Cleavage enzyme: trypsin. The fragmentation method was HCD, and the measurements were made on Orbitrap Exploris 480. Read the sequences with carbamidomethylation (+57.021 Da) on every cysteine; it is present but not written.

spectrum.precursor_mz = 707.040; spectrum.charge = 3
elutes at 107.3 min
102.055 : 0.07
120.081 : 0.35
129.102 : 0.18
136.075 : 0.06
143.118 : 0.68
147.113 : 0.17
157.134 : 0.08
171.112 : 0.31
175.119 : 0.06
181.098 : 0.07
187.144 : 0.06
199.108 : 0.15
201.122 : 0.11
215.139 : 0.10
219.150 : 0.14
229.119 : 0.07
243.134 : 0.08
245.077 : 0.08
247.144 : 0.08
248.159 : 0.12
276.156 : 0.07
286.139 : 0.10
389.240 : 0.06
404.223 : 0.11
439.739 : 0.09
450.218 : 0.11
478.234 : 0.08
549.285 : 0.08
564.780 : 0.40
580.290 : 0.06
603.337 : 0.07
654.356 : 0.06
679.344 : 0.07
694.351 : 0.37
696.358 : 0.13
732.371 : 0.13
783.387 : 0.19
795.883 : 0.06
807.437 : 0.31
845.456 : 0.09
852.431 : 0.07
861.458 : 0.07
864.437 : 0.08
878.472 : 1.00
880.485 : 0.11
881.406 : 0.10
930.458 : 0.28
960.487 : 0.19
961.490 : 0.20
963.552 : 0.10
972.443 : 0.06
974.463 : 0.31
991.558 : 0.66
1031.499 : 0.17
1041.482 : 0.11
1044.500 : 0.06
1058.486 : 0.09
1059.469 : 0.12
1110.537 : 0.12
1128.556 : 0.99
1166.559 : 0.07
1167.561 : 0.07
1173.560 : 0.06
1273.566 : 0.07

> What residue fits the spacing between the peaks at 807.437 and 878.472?
Spacing 71.035 -> alanine (A), residue mass 71.037.

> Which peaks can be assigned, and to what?
y1 147.113, y2 248.159, y4 450.218, y5 549.285, y6 696.358, y7 783.387, y8 930.458, y9 1031.499, y10 1128.556, y10++ 564.780, b7 694.351, b8 807.437, b8++ 404.223, b9 878.472, b9++ 439.739, b10 991.558, y1-H2O 129.102, y10-H2O 1110.537, b9-NH3 861.458, int PT-H2O 181.098, int PT 199.108, int FV-CO 219.150, int FV 247.144, int PTFSFV 679.344, imm. E 102.055, imm. F 120.081

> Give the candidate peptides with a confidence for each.
KGPAPENLAIPTFSFVSDTK
Reliability: 0.99
Likely co-fragmented peptide: GLDELDRGDSVDLEDVLEK (3+), giving b2 171.112, y2 276.156, b3 286.139, y3 389.240, y5 603.337, y6 732.371, y7 845.456, y8 960.487